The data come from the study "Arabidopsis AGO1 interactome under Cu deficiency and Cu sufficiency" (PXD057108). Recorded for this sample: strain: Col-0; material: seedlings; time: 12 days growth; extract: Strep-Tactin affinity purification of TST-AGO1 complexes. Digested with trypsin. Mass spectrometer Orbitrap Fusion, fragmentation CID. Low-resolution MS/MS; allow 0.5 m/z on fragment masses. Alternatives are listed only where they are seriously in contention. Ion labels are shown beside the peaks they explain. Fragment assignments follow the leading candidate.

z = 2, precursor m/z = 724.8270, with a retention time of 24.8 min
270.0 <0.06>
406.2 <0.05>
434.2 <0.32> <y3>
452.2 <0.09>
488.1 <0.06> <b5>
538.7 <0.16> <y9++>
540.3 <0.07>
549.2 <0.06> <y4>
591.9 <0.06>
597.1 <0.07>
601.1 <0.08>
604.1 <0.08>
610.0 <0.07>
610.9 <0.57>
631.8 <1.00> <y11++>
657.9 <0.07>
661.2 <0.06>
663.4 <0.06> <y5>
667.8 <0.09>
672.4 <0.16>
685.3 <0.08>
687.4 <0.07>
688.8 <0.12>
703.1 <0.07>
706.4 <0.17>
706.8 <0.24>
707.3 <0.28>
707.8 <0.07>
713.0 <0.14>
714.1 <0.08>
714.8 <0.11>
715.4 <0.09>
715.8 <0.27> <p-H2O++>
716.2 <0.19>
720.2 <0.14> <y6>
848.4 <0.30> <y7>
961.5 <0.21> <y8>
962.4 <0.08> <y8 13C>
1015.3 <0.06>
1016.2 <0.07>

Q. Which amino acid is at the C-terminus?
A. Arginine, symbol R.

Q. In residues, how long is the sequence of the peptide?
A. It has 13 residues.

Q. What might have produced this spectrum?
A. ADGEDLKGNDC(cam)VR
Assignment confidence: 99%

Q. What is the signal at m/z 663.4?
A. mz=663.4; ion=y5; description=the last 5 residues (NDCVR), charge 1+

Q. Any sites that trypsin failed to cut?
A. Number missed: 1, directly after K7.

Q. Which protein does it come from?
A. Protein RRC1 (RRC1, Q9C5J3), residues 772 to 784; the same sequence is also encoded elsewhere (other genes: 1).

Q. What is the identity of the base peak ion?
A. Assignment for m/z 631.8: y11++, i.e. the last 11 residues (GEDLKGNDCVR), charge 2+.